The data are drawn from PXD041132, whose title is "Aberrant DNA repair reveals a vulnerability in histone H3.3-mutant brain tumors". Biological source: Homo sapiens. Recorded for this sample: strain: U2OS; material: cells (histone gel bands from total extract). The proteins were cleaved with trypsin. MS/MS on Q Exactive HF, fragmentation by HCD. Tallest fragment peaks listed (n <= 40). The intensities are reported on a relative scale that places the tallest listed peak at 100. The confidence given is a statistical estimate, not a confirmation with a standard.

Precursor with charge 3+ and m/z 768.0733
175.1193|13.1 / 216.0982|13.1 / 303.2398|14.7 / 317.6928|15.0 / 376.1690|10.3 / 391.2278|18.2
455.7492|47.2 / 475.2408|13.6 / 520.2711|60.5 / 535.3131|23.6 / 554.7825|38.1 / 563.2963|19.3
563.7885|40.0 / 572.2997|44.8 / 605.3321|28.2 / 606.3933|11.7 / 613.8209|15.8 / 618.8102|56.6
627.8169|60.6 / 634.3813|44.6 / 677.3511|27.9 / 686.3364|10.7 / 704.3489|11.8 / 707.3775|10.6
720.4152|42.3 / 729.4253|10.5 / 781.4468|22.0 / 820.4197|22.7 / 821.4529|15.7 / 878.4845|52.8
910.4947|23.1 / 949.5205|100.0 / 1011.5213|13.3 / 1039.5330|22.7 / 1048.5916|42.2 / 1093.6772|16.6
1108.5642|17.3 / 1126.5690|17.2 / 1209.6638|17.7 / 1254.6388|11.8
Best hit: [Propionyl]-KRGHVFEESQVAGTPMFVVK
Certainty: 50%
Competing matches: K[Propionyl]RGHVFEESQVAGTPMFVVK [35%]
Positional isomers that this scan does not fully resolve.
Protein match: Elongation factor 2 (EEF2, P13639) | Protein's organism: Homo sapiens
Peak labels, taking the likeliest candidate:
- 949.5205: y9
- 627.8169: b10++
- 520.2711: b8++
- 618.8102: b10-H2O++
- 878.4845: y8
- 455.7492: b7++
- 634.3813: b5
- 720.4152: y6
- 1048.5916: y10
- 563.7885: b9++
- 554.7825: b9-H2O++
- 677.3511: b11++
- 535.3131: b4
- 910.4947: b7
- 1039.5330: b8
- 781.4468: b6
- 391.2278: b6++
- 1108.5642: b9-H2O
- 1126.5690: b9
- 821.4529: y7
- 317.6928: b5++
- 475.2408: internal PMFV
- 216.0982: internal SQ
- 704.3489: b12-NH3++
- 1254.6388: b10
- 376.1690: internal PMF